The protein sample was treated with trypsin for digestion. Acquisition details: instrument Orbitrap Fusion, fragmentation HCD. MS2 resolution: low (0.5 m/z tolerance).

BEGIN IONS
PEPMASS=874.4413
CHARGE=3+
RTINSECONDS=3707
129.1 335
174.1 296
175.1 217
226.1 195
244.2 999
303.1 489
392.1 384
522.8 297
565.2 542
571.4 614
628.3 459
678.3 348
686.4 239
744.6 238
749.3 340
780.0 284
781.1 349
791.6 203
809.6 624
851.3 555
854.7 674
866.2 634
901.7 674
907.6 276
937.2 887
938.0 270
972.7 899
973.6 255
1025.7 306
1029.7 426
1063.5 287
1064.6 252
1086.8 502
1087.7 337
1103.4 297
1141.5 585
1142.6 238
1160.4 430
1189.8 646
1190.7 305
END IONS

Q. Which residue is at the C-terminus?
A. Lysine, written K.

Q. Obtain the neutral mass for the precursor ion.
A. M = (m/z − 1.00728) × 3 = 2620.302 Da.

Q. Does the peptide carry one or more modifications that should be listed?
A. Yes, as follows: acetylation on the N-terminus.

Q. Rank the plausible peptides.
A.
1) [Acetyl]-MEFDLAAALGPGSKKPEGAGHVGDPK, confident

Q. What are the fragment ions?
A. [(129.1, "y1-H2O"), (174.1, "b1"), (244.2, "y2"), (303.1, "b2"), (565.2, "b4"), (678.3, "b5"), (686.4, "y22+++"), (749.3, "b6"), (780.0, "b15++"), (781.1, "y16++"), (809.6, "y17++"), (866.2, "y18++"), (901.7, "y19++"), (937.2, "y20++"), (972.7, "y21++"), (1063.5, "y11"), (1086.8, "y23++"), (1103.4, "b22++"), (1160.4, "y24++"), (1189.8, "b24++")]

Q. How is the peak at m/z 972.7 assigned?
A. m/z: 972.7 | Ion: y21++ | Description: the last 21 residues (AAALGPGSKKPEGAGHVGDPK), charge 2+

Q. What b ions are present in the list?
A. b1, b2, b4, b5, b6, b15, b22 and b24.

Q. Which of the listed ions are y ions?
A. y2, y11, y16, y17, y18, y19, y20, y21, y22, y23 and y24.

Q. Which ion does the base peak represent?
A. The ion observed at m/z 244.2 is y2. It represents the last 2 residues (PK), charge 1+.